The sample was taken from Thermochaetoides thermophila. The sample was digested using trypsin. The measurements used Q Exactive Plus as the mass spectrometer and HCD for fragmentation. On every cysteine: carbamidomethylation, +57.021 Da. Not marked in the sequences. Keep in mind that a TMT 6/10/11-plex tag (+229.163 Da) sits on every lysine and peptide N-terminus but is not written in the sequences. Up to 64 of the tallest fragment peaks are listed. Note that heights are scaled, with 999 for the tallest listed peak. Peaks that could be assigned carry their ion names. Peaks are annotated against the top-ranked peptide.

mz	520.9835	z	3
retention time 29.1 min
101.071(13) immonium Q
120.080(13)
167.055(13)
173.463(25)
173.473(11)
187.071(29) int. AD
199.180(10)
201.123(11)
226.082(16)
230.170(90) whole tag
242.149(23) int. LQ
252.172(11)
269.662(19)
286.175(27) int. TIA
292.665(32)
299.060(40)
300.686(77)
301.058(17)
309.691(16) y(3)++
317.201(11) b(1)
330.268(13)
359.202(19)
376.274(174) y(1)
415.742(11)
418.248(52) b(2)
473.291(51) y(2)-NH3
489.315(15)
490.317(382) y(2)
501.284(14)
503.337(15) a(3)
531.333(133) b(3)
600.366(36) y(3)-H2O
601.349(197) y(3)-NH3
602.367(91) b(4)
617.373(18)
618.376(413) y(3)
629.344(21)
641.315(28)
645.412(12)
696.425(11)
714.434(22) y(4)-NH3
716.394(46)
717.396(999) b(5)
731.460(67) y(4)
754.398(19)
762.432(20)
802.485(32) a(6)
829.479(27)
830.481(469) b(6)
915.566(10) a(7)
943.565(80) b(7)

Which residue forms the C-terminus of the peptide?
K, that is, lysine.

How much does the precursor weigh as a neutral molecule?
1559.929 Da, i.e. (m/z − 1.00728) × 3.

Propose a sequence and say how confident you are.
STIADLLQNK (0.99)

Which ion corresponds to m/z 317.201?
Peak at m/z 317.201, assigned b(1): the first residue (S), charge 1+.